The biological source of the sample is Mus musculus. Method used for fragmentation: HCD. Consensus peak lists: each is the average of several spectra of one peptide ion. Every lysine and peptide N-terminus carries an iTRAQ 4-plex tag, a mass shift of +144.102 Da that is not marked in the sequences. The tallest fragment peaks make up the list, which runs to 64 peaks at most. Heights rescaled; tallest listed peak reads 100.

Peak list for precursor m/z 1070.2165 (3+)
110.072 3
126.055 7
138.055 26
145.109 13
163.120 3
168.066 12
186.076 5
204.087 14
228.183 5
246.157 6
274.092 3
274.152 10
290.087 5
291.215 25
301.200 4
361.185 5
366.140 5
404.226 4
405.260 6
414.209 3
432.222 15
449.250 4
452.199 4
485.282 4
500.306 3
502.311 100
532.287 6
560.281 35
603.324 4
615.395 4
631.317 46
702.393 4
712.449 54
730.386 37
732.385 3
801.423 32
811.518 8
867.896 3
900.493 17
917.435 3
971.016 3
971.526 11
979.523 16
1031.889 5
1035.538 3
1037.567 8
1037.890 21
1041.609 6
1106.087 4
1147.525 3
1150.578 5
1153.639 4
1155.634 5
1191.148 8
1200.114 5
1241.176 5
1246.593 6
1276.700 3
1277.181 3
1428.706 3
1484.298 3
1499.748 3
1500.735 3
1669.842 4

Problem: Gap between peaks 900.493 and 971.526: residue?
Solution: Delta = 71.033; match: alanine (A) (residue mass 71.037).

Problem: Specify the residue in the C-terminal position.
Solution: Lysine, i.e. K.

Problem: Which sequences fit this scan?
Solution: ESAQAVAVALS(ph)PKESSEDTEVPLPNK, 0.95

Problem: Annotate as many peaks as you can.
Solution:
502.311 → y3
712.449 → y5
631.317 → b5
730.386 → b6
560.281 → b4
801.423 → b7
291.215 → y1
1037.890 → p-H3PO4+++ iso1
900.493 → b8
979.523 → y15++
432.222 → b3
145.109 → intact tag
971.526 → b9
274.152 → b1
1037.567 → p-H3PO4+++
1191.148 → y20-H3PO4++
811.518 → y6
1041.609 → y8
246.157 → a1
405.260 → y2
532.287 → a4
1150.578 → b20-H3PO4++
361.185 → b2
1200.114 → b21-H3PO4++
1155.634 → y19-H3PO4++
1153.639 → b11-H3PO4
615.395 → y4
702.393 → a6
1106.087 → y18-H3PO4++
603.324 → a5
404.226 → a3
485.282 → y3-NH3
1035.538 → b18-H3PO4++
971.016 → y15-NH3++
414.209 → b3-H2O